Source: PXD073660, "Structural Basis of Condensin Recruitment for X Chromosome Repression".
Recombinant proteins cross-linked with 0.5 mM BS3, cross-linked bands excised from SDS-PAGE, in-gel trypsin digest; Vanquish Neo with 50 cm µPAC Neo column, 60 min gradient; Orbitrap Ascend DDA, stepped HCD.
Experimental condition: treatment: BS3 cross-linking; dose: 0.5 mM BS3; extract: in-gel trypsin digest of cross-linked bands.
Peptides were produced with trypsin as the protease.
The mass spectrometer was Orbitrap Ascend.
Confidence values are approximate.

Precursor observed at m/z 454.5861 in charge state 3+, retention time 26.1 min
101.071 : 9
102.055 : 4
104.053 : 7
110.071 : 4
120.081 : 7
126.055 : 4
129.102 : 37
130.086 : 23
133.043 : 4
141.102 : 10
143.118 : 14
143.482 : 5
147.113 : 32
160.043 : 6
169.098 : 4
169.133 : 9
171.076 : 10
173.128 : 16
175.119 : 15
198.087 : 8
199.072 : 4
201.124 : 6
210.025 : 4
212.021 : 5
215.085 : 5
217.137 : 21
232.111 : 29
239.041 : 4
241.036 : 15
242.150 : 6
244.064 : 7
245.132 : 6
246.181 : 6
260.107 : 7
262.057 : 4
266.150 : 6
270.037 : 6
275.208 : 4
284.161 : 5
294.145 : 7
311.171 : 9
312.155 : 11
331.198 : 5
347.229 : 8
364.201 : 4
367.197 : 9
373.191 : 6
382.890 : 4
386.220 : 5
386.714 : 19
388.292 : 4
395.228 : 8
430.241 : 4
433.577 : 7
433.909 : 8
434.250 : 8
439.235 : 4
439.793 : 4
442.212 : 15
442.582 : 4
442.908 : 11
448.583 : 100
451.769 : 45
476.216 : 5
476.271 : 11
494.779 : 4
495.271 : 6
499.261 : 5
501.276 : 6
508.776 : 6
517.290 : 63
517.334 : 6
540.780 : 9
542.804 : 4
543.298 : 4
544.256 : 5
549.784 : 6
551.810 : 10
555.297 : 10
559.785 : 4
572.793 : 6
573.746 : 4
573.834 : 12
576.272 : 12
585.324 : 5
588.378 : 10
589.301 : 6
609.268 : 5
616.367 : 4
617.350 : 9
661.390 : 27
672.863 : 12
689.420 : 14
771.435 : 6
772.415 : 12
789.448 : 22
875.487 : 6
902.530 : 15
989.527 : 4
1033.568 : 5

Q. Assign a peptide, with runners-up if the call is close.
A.
  QSIMLQK[Carbamidomethyl]ETVK (90%)

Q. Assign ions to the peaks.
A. 448.583 = prec-H2O 3+; 517.290 = y8 2+; 451.769 = y7 2+; 129.102 = y1-H2O; 147.113 = y1; 661.390 = y5; 130.086 = y1-NH3; 789.448 = y6; 217.137 = internal-IM-CO; 386.714 = y6-NH3 2+; 173.128 = internal-SI-CO; 902.530 = y7; 442.212 = b4-H2O; 772.415 = y6-NH3; 573.834 = y9 2+; 476.271 = y4; 312.155 = b3-NH3; 555.297 = b5-H2O; 101.071 = a1; 311.171 = b3-H2O; 617.350 = y10 2+; 347.229 = y3; 198.087 = b2-H2O; 395.228 = y6 2+; 104.053 = Imm-M; 373.191 = internal-MLQ; 549.784 = b9-H2O 2+; 201.124 = internal-SI; 245.132 = internal-IM; 508.776 = y8-NH3 2+; 246.181 = y2; 771.435 = y6-H2O; 242.150 = internal-LQ; 331.198 = y5 2+; 1033.568 = y8; 499.261 = b8-H2O 2+; 386.220 = y6-H2O 2+; 102.055 = Imm-E; 199.072 = b2-NH3; 382.890 = y9 3+